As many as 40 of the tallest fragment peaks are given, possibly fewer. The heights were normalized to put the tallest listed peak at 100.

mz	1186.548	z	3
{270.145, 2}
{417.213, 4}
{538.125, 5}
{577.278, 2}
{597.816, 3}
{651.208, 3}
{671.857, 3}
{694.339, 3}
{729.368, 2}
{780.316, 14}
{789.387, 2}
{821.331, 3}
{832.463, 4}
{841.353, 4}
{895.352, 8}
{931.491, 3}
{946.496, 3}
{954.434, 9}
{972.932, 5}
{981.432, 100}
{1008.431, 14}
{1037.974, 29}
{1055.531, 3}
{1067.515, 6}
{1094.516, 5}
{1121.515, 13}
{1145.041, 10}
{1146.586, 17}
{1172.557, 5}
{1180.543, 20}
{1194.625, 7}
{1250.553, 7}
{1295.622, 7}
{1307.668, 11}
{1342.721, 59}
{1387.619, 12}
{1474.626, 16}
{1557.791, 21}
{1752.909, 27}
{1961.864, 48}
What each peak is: 780.316 = y6, 895.352 = y7 +D, 1008.431 = y8 +L, 1121.515 = y9 +I, 1250.553 = y10 +E, 1387.619 = y11 +H, 1961.864 = y16, 981.432 = y16²⁺, 1037.974 = y17²⁺ +L, 1094.516 = y18²⁺ +L, 1145.041 = y19²⁺ +T, 270.145 = b3-H2O, 417.213 = b4-H2O, 538.125 = C[Carbamidomethyl]DM[Oxidation]D internal
Suggested sequence: TVSFLC[Carbamidomethyl]DM[Oxidation]DIATLLPQDFSHEILDESC[Carbamidomethyl]QEK
ID confidence: 0.90
Close rivals: -
Modified residues: carbamidomethylation on C6, oxidation on M8 and carbamidomethylation on C27
Formula: C152H237N37O55S3
Cleavages seen: 10 of 29
Source protein: SRS52A (BN1205_100430, B6K9I7)
Location: 205-234
Protein's organism: Toxoplasma gondii
Neutral mass: 3556.622 Da

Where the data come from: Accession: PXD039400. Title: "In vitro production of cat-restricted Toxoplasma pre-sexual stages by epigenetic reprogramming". The study covers Homo sapiens and Toxoplasma gondii RH. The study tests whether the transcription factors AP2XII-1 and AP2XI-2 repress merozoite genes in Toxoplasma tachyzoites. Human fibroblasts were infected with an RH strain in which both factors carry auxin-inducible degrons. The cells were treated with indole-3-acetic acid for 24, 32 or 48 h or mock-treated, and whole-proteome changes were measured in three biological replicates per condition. The sample: strain: RH AP2XII-1 mAID / AP2XI-2 mAID; material: infected human foreskin fibroblast cells; genotype: AP2XII-1 and AP2XI-2 conditional double knockdown (auxin-inducible degron); treatment: indole-3-acetic acid (AP2 depletion); time: 48 h; medium: DMEM with 10% fetal bovine serum. The sample was digested using trypsin. MS used: Q Exactive HF.